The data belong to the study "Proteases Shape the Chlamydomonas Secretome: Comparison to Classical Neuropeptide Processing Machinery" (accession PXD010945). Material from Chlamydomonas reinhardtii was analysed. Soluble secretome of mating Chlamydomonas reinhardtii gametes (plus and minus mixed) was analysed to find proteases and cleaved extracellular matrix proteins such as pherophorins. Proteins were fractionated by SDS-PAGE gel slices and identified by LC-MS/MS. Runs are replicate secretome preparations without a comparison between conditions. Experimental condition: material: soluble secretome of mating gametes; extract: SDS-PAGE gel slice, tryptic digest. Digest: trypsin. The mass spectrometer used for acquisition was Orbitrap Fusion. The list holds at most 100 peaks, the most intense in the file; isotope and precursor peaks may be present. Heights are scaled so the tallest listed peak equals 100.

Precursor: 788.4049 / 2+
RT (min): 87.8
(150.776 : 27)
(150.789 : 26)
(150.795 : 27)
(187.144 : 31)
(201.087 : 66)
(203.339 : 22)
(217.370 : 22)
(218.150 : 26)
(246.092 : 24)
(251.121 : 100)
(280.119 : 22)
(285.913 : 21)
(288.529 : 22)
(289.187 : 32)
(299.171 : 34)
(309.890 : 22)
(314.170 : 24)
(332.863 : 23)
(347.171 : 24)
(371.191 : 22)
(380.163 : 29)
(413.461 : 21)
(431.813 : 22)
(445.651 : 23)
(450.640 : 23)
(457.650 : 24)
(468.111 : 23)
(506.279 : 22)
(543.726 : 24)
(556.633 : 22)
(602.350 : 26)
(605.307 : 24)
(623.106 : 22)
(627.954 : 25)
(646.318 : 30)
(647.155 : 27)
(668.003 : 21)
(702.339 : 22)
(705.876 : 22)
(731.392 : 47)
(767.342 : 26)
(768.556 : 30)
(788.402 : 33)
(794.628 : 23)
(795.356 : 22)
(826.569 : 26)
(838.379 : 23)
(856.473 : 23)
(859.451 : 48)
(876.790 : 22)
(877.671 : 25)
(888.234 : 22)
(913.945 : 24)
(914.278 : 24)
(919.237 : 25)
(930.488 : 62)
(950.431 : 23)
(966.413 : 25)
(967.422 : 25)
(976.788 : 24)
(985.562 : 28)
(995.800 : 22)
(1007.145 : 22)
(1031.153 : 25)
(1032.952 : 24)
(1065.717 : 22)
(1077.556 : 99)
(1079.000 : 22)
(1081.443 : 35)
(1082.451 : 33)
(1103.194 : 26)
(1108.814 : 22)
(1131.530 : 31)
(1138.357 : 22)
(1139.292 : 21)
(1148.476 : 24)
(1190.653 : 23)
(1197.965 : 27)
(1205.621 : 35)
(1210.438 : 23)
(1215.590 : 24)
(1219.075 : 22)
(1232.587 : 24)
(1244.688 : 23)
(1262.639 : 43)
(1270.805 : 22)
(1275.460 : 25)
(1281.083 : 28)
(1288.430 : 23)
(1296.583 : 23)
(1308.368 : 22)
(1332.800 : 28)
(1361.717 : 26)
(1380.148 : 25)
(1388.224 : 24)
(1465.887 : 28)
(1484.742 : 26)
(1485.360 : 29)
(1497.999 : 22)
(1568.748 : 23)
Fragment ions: 201.087 b2, 218.150 y2, 289.187 y3, 299.171 internal-LGQ, 314.170 b3, 347.171 internal-QFA, 371.191 b4, 602.350 y6, 646.318 b6, 731.392 y7, 788.402 prec 2+, 859.451 y8, 930.488 y9, 1077.556 y10, 1205.621 y11, 1262.639 y12
Match: AELGQFAQEAELAAK
How sure: 99%
Alternative assignments: n/a
Modified residues: none
Formula: C69H110N18O24
Precursor mass error: +0.8 ppm
Explained intensity: 24%
Backbone bonds with an ion: 10 of 14
Source protein: CBM20 domain-containing protein (CHLRE_09g394547v5, A0A2K3DEF9)
Protein's organism: Chlamydomonas reinhardtii
Neutral mass: 1574.795 Da